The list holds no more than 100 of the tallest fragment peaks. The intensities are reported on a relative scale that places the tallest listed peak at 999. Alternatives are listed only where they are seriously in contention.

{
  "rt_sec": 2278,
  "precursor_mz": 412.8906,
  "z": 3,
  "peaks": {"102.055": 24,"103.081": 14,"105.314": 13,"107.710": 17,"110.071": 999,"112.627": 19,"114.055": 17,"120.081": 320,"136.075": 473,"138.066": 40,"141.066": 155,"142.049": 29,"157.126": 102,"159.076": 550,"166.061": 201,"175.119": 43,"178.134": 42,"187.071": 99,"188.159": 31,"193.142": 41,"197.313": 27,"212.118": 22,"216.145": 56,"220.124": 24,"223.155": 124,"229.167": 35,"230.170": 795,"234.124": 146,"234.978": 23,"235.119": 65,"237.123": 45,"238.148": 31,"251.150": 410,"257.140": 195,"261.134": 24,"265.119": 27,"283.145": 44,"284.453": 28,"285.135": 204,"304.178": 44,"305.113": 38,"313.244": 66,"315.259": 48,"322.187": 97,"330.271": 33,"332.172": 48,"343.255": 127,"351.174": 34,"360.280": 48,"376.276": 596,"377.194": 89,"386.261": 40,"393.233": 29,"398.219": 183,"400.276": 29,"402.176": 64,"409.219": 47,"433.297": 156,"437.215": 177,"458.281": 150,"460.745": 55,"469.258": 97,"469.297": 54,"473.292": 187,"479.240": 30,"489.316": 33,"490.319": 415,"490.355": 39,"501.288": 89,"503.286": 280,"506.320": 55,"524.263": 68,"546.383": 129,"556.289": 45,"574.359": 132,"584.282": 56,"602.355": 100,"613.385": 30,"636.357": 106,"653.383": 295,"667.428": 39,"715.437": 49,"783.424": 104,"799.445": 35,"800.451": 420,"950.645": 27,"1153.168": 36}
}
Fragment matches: 376.28 [y1 +K(tmt)], 490.32 [y2 +N], 653.38 [y3 +Y], 800.45 [y4 +F], 469.26 [y5²⁺ +H], 187.07 [b2 +DA], 437.22 [b4 +IH], 584.28 [b5 +F], 473.29 [y2-NH3], 636.36 [y3-NH3], 783.42 [y4-NH3], 460.75 [y5-NH3²⁺], 159.08 [a2], 409.22 [a4], 556.29 [a5], 223.16 [int. IH-CO], 251.15 [int. IH], 257.14 [int. HF-CO], 285.14 [int. HF], 322.19 [int. AIH], 398.22 [int. IHF], 110.07 [immonium H], 120.08 [immonium F], 136.08 [immonium Y], 230.17 [intact tag]
Candidate: DAIHFYNK(tmt)
ID confidence: 0.99
Competing matches: none
Modifications: a TMT 6/10/11-plex tag on K8
Formula: C55[13C]4H86N13[15N]O15
Theoretical neutral mass: 1235.6502 Da
Intensity explained: 66%
Protein's organism: Felis catus

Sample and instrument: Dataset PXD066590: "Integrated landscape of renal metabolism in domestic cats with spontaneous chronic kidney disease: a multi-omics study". Sample origin: Felis catus. Recorded for this sample: material: kidney medulla. Proteolysis was carried out with trypsin. Instrument | Orbitrap Fusion Lumos.